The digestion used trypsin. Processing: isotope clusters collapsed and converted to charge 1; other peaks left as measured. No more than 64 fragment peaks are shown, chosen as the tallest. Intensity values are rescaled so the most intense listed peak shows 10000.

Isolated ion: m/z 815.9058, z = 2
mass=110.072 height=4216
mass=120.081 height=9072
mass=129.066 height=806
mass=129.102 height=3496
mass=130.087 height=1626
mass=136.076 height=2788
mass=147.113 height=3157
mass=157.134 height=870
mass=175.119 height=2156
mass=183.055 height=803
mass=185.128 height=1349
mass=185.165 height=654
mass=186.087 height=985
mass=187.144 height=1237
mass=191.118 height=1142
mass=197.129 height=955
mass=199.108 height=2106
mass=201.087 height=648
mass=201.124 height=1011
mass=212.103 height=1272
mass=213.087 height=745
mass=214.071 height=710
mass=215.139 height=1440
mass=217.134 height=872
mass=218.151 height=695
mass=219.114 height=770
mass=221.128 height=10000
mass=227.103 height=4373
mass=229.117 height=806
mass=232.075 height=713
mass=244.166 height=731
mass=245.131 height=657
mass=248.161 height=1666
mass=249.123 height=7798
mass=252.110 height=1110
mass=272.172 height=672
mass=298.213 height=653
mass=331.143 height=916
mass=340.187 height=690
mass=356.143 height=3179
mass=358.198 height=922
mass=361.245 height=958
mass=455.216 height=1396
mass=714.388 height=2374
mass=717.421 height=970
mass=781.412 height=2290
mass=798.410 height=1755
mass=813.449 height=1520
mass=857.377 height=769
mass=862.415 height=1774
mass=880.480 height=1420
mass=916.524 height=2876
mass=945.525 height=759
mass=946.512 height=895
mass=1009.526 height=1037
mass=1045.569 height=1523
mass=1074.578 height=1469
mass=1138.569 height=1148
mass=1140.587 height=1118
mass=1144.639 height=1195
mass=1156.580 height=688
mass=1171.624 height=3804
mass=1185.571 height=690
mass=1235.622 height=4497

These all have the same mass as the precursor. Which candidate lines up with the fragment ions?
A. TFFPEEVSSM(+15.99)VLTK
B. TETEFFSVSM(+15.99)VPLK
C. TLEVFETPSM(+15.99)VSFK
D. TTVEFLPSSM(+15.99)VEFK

Chosen: A (TFFPEEVSSM(+15.99)VLTK).

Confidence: almost certain
Assigned peaks:
ion	m/z
F immonium	120.08
y1-H2O+	129.10
y1-NH3+	130.09
y1+	147.11
a2+	221.13
y2+	248.16
b2+	249.12
internal-PEE	356.14
y3+	361.25
internal-PEEV	455.22
y7+	781.41
y8+	880.48
y9-CH4SO+	945.53
y9+	1009.53
y10+	1138.57
y11-CH4SO+	1171.62
y11+	1235.62